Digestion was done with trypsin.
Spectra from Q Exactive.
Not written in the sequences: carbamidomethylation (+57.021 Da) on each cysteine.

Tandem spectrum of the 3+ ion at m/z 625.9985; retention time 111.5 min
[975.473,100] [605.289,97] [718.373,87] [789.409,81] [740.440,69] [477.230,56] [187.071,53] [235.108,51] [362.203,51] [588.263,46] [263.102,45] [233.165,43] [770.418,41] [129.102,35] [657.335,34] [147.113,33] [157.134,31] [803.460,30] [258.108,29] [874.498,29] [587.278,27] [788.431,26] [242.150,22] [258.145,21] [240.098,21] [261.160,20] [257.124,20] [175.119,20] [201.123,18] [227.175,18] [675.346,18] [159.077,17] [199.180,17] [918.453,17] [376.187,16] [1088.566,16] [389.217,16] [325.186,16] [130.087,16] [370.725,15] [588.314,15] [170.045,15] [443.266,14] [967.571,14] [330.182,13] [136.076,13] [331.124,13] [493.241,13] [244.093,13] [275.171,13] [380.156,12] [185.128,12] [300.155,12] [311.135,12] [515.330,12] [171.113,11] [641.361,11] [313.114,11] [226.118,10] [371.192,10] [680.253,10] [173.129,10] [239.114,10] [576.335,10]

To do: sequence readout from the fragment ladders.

Precursor m/z 625.9985, charge 3+, neutral mass 1874.974 Da.

With water plus a proton (19.018) as the starting point, the y ladder from the C-terminus reads:
y1 147.113: +128.095 = K
y2 275.171: +128.058 = Q
y3 362.203: +87.032 = S
y4 477.230: +115.027 = D
y5 605.289: +128.059 = Q
y6 718.373: +113.084 = L/I
y7 789.409: +71.036 = A
y8 918.453: +129.044 = E
y9 975.473: +57.020 = G
y10 1088.566: +113.093 = L/I
Last y ion to whole peptide (MH+): 787.41 = a stretch that the mass alone does not identify

We read the b series from the N-terminus, starting from a proton (1.007):
b2 261.160: +260.153 = perhaps F + L/I (order unknown)
b3 389.217: +128.057 = Q
b5 588.314: +199.097 = perhaps A + Q (order unknown)
b6 675.346: +87.032 = S
b7 788.431: +113.085 = L/I

So far the sequence reads {260.153}Q{199.097}SLLGEALQDSQK, with masses in place of the unread parts. Leu and Ile weigh the same, so both are written L.

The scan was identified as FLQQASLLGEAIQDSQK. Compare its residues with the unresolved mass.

- FL: calculated 260.152, observed 260.153
- QA: calculated 199.096, observed 199.097
The whole peptide comes to 1874.974 Da, against 1874.974 measured.

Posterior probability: 99%
Annotation: y1-H2O = 129.10, y1-NH3 = 130.09, y1 = 147.11, internal AI-CO = 157.13, internal AS = 159.08, internal LG = 171.11, internal SL-CO = 173.13, internal AI = 185.13, internal GE = 187.07, internal LL-CO = 199.18, internal SL = 201.12, internal LL = 227.18, a2 = 233.17, internal GEA-H2O = 240.10, internal LQ = 242.15, internal QD = 244.09, internal QQ = 257.12, internal GEA = 258.11, y2-NH3 = 258.15, b2 = 261.16, y2 = 275.17, internal LGE = 300.16, internal QDS-H2O = 313.11, internal QDS = 331.12, y3 = 362.20, internal LGEA = 371.19, b3 = 389.22, y4 = 477.23, y5-H2O = 587.28, y5-NH3 = 588.26, b5 = 588.31, y5 = 605.29, b6-H2O = 657.34, b6 = 675.35, y6 = 718.37, b7-H2O = 770.42, b7 = 788.43, y7 = 789.41, y8 = 918.45, y9 = 975.47, y10 = 1088.57